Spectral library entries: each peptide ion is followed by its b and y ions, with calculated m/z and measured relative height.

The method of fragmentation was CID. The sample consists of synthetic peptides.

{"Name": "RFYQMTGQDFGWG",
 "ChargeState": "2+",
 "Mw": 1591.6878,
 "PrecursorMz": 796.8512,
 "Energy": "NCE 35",
 "masses": [759.335, 1274.562, 1331.584, 827.387, 726.339, 1012.467, 1127.494, 867.363, 766.315, 666.296, 595.299, 998.404, 709.294, 467.240, 319.140, 581.235, 262.119, 1126.462, 637.785, 466.208, 884.408, 1289.526, 304.177, 564.251, 1436.594, 414.197],
 "heights": [100, 19, 16, 13, 13, 12, 10, 10, 9, 8, 8, 6, 5, 4, 4, 4, 3, 3, 3, 3, 3, 1, 1, 1, 1, 1],
 "label": ["b12++", "b10", "b11", "b6", "b5", "b8", "b9", "y8", "y7", "b11++", "b4", "y9", "y6", "b3", "y3", "y5", "y2", "y10", "b10++", "y4", "b7", "y11", "b2", "b9++", "y12", "b6++"]}

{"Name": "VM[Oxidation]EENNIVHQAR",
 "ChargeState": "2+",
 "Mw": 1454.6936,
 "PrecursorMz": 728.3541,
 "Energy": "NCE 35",
 "masses": [511.274, 610.342, 374.215, 678.820, 605.302, 1209.597, 1082.494, 951.512, 1210.552, 1080.554, 846.366, 837.469, 945.435, 540.781, 723.426, 1281.589, 505.196, 376.154, 246.156, 605.780, 476.260, 619.239, 247.111, 641.298, 733.282, 362.217, 419.238, 1356.632],
 "heights": [100, 65, 38, 29, 27, 27, 26, 25, 25, 18, 15, 15, 11, 10, 9, 8, 7, 7, 6, 5, 5, 5, 4, 3, 1, 1, 1, 1],
 "label": ["y4", "y5", "y3", "y11++", "y10++", "y10", "b9", "y8", "b10", "y9", "b7", "y7", "b8", "y9++", "y6", "b11", "b4", "b3", "y2", "b10++", "y8++", "b5", "b2", "b11++", "b6", "y6++", "y7++", "y11"]}

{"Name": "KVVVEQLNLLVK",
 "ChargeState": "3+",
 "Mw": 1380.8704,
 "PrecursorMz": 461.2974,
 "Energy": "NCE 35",
 "masses": [586.392, 618.390, 699.476, 568.856, 398.750, 683.409, 426.307, 555.350, 342.208, 350.242, 246.181, 414.271, 512.313, 327.239, 359.265, 472.349, 147.113, 278.179, 528.327, 478.792, 827.535, 293.700, 228.171, 796.493, 455.771, 627.395, 577.861, 213.657, 1023.620, 910.536, 1136.704, 236.678, 956.578, 1055.646, 164.123],
 "heights": [100, 90, 71, 65, 56, 53, 48, 46, 42, 31, 28, 28, 25, 23, 20, 20, 17, 16, 13, 13, 12, 10, 9, 5, 4, 4, 3, 2, 2, 2, 2, 1, 1, 1, 1],
 "label": ["y5", "b11++", "y6", "b10++", "b7++", "b6", "b4", "b5", "b6++", "y6++", "y2", "y7++", "b9++", "b3", "y3", "y4", "y1", "b5++", "y9++", "y8++", "y7", "y5++", "b2", "b7", "b8++", "y11++", "y10++", "b4++", "b9", "b8", "b10", "y4++", "y8", "y9", "b3++"]}

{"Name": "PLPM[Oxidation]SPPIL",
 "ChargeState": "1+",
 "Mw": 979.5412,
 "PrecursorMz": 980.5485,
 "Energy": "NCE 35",
 "masses": [770.412, 439.292, 849.454, 639.317, 526.324, 542.264, 455.232, 342.239, 883.496, 308.197, 673.359, 736.370],
 "heights": [100, 41, 23, 20, 11, 8, 4, 2, 2, 1, 1, 1],
 "label": ["y7", "y4", "b8", "b6", "y5", "b5", "b4", "y3", "y8", "b3", "y6", "b7"]}

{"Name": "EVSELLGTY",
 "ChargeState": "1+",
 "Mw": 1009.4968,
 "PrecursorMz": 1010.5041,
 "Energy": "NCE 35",
 "masses": [829.430, 671.361, 728.383, 558.277, 566.318, 782.393, 695.361, 453.234, 445.193, 316.150, 340.150, 283.129, 881.461],
 "heights": [100, 64, 29, 23, 10, 9, 5, 4, 2, 1, 1, 1, 1],
 "label": ["b8", "b6", "b7", "b5", "y5", "y7", "y6", "y4", "b4", "b3", "y3", "y2", "y8"]}

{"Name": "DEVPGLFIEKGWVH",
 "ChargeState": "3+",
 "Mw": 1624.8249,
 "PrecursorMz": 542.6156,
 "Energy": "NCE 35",
 "masses": [245.077, 691.385, 344.145, 593.311, 593.324, 508.272, 498.219, 498.246, 441.198, 441.224, 735.885, 611.304, 434.737, 156.077, 255.145, 1128.594, 1128.620, 564.800, 564.814, 626.341, 755.383, 758.372, 868.468, 378.195, 871.456, 1015.536, 221.116, 1282.694, 1371.694],
 "heights": [100, 80, 59, 8, 8, 4, 3, 3, 2, 2, 2, 2, 1, 1, 1, 1, 1, 1, 1, 1, 1, 1, 1, 1, 1, 1, 1, 1, 1],
 "label": ["b2", "y12++", "b3", "b11++", "y10++", "y8++", "b5", "y4", "b4", "y3", "b13++", "b6", "y7++", "y1", "y2", "b10", "y9", "b10++", "y9++", "y5", "y6", "b7", "y7", "y6++", "b8", "y8", "y3++", "y11", "b12"]}

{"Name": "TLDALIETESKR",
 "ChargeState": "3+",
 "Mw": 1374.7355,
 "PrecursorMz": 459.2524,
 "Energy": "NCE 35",
 "masses": [581.309, 215.139, 637.851, 523.796, 488.277, 431.735, 330.166, 401.203, 310.672, 749.379, 601.319, 175.119, 620.336, 514.287, 390.246, 375.193, 862.463, 627.371, 519.289, 260.148, 756.414, 303.214, 195.627, 152.111, 986.504, 857.461, 1046.584],
 "heights": [100, 6, 4, 3, 2, 2, 1, 1, 1, 1, 1, 1, 1, 1, 1, 1, 1, 1, 1, 1, 1, 1, 1, 1, 1, 1, 1],
 "label": ["y10++", "b2", "y11++", "y9++", "y8++", "y7++", "b3", "b4", "y5++", "y6", "b11++", "y1", "y5", "b5", "y3", "y6++", "y7", "b6", "y4", "y4++", "b7", "y2", "y3++", "y2++", "b9", "b8", "y9"]}

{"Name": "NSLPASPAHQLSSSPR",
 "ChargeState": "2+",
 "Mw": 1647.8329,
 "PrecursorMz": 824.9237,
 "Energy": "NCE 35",
 "masses": [667.844, 1079.559, 1334.681, 724.386, 1166.591, 583.799, 774.410, 911.469, 646.352, 315.166, 533.268, 767.902, 540.283, 1237.628, 1116.580, 875.437, 456.238, 982.506, 1003.496, 446.236, 1377.676, 619.318, 359.204, 570.288, 272.172, 1290.644, 689.341, 1203.612, 438.222, 483.256, 491.757, 737.868, 738.378, 412.219, 502.251, 1447.765, 645.826, 602.309, 1474.729],
 "heights": [100, 37, 36, 17, 10, 9, 8, 7, 7, 6, 6, 4, 4, 4, 3, 3, 2, 2, 2, 2, 2, 1, 1, 1, 1, 1, 1, 1, 1, 1, 1, 1, 1, 1, 1, 1, 1, 1, 1],
 "label": ["y13++", "y10", "y13", "y14++", "y11", "y11++", "y7", "y8", "y6", "b3", "y5", "y15++", "y10++", "y12", "b11", "b9", "y8++", "y9", "b10", "y4", "b14", "y12++", "y3", "b6", "y2", "b13", "b14++", "b12", "b9++", "b5", "y9++", "b15++", "b8", "b4", "b10++", "y14", "b13++", "b12++", "b15"]}

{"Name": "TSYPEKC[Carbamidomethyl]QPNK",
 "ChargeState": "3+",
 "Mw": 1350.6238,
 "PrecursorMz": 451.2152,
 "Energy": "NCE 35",
 "masses": [582.279, 500.748, 625.795, 189.087, 358.208, 352.150, 497.719, 387.700, 323.652, 646.298, 433.689, 774.393, 603.266, 578.246, 486.267, 353.674, 706.341, 261.156, 546.245, 994.430, 147.113, 866.371, 903.435, 179.608, 1000.488, 131.081],
 "heights": [100, 73, 21, 13, 3, 3, 1, 1, 1, 1, 1, 1, 1, 1, 1, 1, 1, 1, 1, 1, 1, 1, 1, 1, 1, 1],
 "label": ["y9++", "y8++", "y10++", "b2", "y3", "b3", "b8++", "y6++", "y5++", "y5", "b7++", "y6", "b10++", "b5", "y4", "b6++", "b6", "y2", "b9++", "b8", "y1", "b7", "y7", "y3++", "y8", "y2++"]}

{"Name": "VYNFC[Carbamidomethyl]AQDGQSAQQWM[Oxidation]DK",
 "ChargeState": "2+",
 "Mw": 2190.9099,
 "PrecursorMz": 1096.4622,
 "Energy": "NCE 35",
 "masses": [1009.441, 1309.548, 1194.521, 1508.643, 922.409, 998.404, 595.254, 851.372, 965.396, 723.313, 834.841, 883.377, 1341.553, 1469.611, 1183.484, 1668.674, 1437.606, 908.375, 1597.670, 409.175, 1137.499, 1783.749, 684.281, 755.318, 719.307, 1815.743, 1270.516, 524.250, 377.182, 754.825, 655.278, 569.253, 1930.785],
 "heights": [100, 69, 61, 54, 49, 44, 43, 41, 40, 38, 35, 33, 29, 29, 27, 26, 25, 22, 22, 13, 13, 13, 12, 10, 7, 7, 7, 7, 6, 5, 5, 2, 2],
 "label": ["y8", "y11", "y10", "y13", "y7", "b8", "y4", "y6", "y16++", "y5", "y14++", "b7", "b12", "b13", "b10", "y14", "y12", "y15++", "b14", "y3", "y9", "b15", "b5", "b6", "y12++", "y15", "b11", "b4", "b3", "y13++", "y11++", "y9++", "b16"]}

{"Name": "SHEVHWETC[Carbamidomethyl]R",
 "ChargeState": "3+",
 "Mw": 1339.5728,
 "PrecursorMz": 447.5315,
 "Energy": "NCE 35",
 "masses": [558.748, 436.197, 565.240, 590.268, 225.098, 751.319, 494.227, 376.163, 388.677, 354.141, 295.638, 453.199, 453.209, 627.278, 503.723, 335.150, 175.119, 776.347, 888.378, 583.738, 168.078, 905.390, 218.602, 227.108, 987.447, 283.124, 1006.438, 444.693, 177.574, 1166.468],
 "heights": [100, 86, 59, 49, 48, 47, 40, 35, 23, 23, 19, 10, 10, 5, 4, 4, 2, 1, 1, 1, 1, 1, 1, 1, 1, 1, 1, 1, 1, 1],
 "label": ["y8++", "y3", "y4", "b5", "b2", "y5", "y7++", "y5++", "b6++", "b3", "b5++", "b7++", "b4", "y9++", "b8++", "y2", "y1", "b6", "y6", "b9++", "y2++", "b7", "y3++", "b4++", "y7", "y4++", "b8", "y6++", "b3++", "b9"]}